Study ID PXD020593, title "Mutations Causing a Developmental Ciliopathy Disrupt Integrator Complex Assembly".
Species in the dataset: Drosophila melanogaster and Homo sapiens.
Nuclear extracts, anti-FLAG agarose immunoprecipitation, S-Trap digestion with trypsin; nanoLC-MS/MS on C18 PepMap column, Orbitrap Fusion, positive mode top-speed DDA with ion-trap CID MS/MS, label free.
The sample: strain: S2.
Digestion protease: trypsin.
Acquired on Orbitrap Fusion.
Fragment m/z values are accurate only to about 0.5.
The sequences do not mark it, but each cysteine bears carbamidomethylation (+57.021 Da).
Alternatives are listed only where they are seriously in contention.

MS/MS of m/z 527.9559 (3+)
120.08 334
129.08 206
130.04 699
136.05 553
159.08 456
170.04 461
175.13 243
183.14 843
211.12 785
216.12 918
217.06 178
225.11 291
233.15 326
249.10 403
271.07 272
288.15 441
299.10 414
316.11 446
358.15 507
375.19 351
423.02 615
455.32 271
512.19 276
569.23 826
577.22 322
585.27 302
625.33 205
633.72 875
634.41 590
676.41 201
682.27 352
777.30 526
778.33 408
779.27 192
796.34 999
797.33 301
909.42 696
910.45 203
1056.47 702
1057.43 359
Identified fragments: 175.13 [y1 +R], 288.15 [y2 +L], 375.19 [y3 +S], 512.19 [y4 +H], 569.23 [y5 +G], 682.27 [y6 +L], 796.34 [y7 +N], 909.42 [y8 +I], 455.32 [y8^2], 1056.47 [y9 +F], 585.27 [y10^2 +L], 633.72 [y11^2 +P], 423.02 [y11^3], 316.11 [b2 +WE], 271.07 [y2-17], 625.33 [y11-17^2 or y11-18^2], 120.08 [Imm-F], 159.08 [Imm-W], 797.33 [y7+i], 910.45 [y8+i], 1057.43 [y9+i]
Possible sequences:
1. WEPLFINLGHSLR, probability 99%
Modifications: none
Mass error: -0.3 ppm
Matched intensity: 52%
Cleavages seen: 11 of 12
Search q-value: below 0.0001
Protein: CDC16 (Cdc16, O96679)
Position in protein: 574-586